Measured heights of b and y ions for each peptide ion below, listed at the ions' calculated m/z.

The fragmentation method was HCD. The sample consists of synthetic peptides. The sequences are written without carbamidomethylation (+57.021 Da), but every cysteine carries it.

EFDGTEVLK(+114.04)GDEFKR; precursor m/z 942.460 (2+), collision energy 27
(175.12,240) y1
(277.12,50) b2
(303.21,60) y2
(450.28,120) y3
(550.21,40) b5
(579.32,240) y4
(603.34,60) y9++
(667.86,50) y10++
(679.26,150) b6
(694.35,90) y5
(718.38,60) y11++
(746.89,509) y12++
(751.37,999) y6
(778.33,160) b7
(804.40,310) y13++
(877.94,100) y14++
(891.41,120) b8
(993.51,739) y7
(1106.60,759) y8
(1133.55,140) b9
(1205.66,380) y9
(1334.71,230) y10
(1435.75,70) y11
(1492.78,50) y12
(1607.80,70) y13

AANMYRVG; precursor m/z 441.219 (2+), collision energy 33
(143.08,320) b2
(175.11,20) y2
(257.12,180) b3
(331.21,220) y3
(494.27,829) y4
(625.31,549) y5
(707.33,20) b6
(739.36,999) y6
(810.39,190) y7

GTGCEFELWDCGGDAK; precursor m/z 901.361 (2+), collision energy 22
(147.11,60) y1
(218.15,150) y2
(333.18,20) y3
(376.13,70) b4
(390.20,40) y4
(447.22,120) y5
(505.17,130) b5
(607.25,250) y6
(652.24,170) b6
(722.28,629) y7
(781.28,220) b7
(793.82,100) y13++
(822.33,300) y14++
(872.85,20) y15++
(894.37,360) b8
(908.36,999) y8
(1021.44,529) y9
(1080.45,250) b9
(1150.48,450) y10
(1195.47,130) b10
(1297.55,320) y11
(1355.50,60) b11
(1426.59,150) y12
(1584.57,80) b14

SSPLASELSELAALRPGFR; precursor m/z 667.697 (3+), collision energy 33
(175.07,30) b2
(175.12,30) y1
(272.12,10) b3
(385.21,20) b4
(456.25,20) b5
(476.26,40) y4
(500.81,40) y9++
(565.33,20) y10++
(608.84,120) y11++
(665.39,180) y12++
(729.91,130) y13++
(773.42,599) y14++
(808.94,999) y15++
(865.48,320) y16++
(914.01,230) y17++

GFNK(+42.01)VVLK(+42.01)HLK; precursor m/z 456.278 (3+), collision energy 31
(147.11,140) y1
(205.10,270) b2
(260.20,130) y2
(319.14,20) b3
(340.73,90) y5++
(390.26,130) y6++
(397.26,390) y3
(439.79,90) y7++
(489.25,200) b4
(524.85,230) y8++
(567.36,539) y4
(581.87,300) y9++
(588.31,70) b5
(680.45,769) y5
(779.51,999) y6
(878.58,729) y7

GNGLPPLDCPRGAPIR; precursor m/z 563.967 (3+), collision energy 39
(172.07,210) b2
(175.12,360) y1
(229.09,340) b3
(342.18,10) b4
(383.74,30) y7++
(385.26,20) y3
(463.75,400) y8++
(513.31,50) y5
(521.27,80) y9++
(577.81,110) y10++
(589.29,20) b11++
(626.33,609) y11++
(674.86,999) y12++
(731.40,20) y13++
(759.91,30) y14++
(926.50,20) y8

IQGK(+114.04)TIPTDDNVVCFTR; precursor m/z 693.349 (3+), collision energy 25
(175.12,30) y1
(242.15,170) b2
(276.17,40) y2
(292.14,30) y4++
(299.17,20) b3
(341.67,60) y5++
(378.22,20) b6++
(391.20,10) y6++
(423.24,100) y3
(477.27,10) b8++
(534.79,10) b9++
(541.31,50) b4
(583.27,480) y4
(592.30,40) b10++
(642.36,70) b5
(649.32,100) b11++
(662.30,739) y11++
(682.33,999) y5
(698.86,100) b12++
(718.85,30) y12++
(748.39,50) b13++
(755.44,450) b6
(781.40,160) y6
(890.44,10) y14++
(895.45,110) y7
(901.94,10) b15++
(918.95,130) y15++
(953.54,20) b8
(982.98,20) y16++
(1010.47,80) y8
(1068.57,20) b9
(1125.50,110) y9
(1183.60,20) b10
(1226.55,60) y10
(1297.64,20) b11
(1323.60,190) y11

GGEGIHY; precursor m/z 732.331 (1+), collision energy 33
(115.05,20) b2
(244.09,40) b3
(319.14,999) y2
(414.20,30) b5
(432.22,40) y3
(489.25,80) y4
(551.26,280) b6
(618.29,20) y5
(675.31,10) y6

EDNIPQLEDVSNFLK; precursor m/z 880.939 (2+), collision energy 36
(147.11,90) y1
(245.08,619) b2
(260.20,110) y2
(359.12,999) b3
(407.27,110) y3
(472.20,70) b4
(521.31,140) y4
(569.26,20) b5
(608.34,370) y5
(645.34,80) y11++
(697.32,10) b6
(707.41,240) y6
(822.44,180) y7
(951.48,170) y8
(1064.56,260) y9
(1192.62,50) y10
(1289.67,619) y11

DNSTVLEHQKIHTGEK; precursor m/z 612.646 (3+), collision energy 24
(147.11,42) y1
(230.08,333) b2
(317.11,83) b3
(333.18,21) y3
(342.69,10) y6++
(406.73,21) y7++
(418.16,31) b4
(434.22,42) y4
(470.76,21) y8++
(512.74,31) b9++
(539.29,94) y9++
(571.28,52) y5
(603.81,198) y10++
(633.33,21) b11++
(660.36,572) y11++
(684.37,42) y6
(709.89,531) y12++
(760.41,603) y13++
(803.93,999) y14++
(812.46,10) y7
(845.41,21) b15++
(940.52,10) y8
(1024.47,21) b9

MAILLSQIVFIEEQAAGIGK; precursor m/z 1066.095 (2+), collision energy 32
(147.11,70) y1
(203.08,559) b2
(204.13,320) y2
(316.17,999) b3
(317.22,70) y3
(374.24,290) y4
(429.25,579) b4
(445.28,250) y5
(516.31,240) y6
(542.34,160) b5
(629.37,60) b6
(631.34,10) y12++
(644.37,180) y7
(757.43,140) b7
(773.42,150) y8
(870.51,90) b8
(902.46,250) y9
(969.58,40) b9
(1015.54,170) y10
(1116.65,20) b10
(1162.61,300) y11
(1261.68,310) y12
(1374.76,140) y13
(1502.82,70) y14
(1589.85,180) y15
(1702.94,50) y16

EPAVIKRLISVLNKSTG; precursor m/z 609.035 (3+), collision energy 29
(177.09,505) y2
(227.10,90) b2
(264.12,168) y3
(298.14,101) b3
(392.21,157) y4
(397.21,67) b4
(506.26,202) y5
(594.36,213) y11++
(619.34,314) y6
(658.41,561) y12++
(714.95,999) y13++
(717.45,202) b13++
(764.48,370) y14++
(781.49,157) b14++
(800.00,572) y15++
(805.44,359) y8
(825.01,146) b15++
(848.53,79) y16++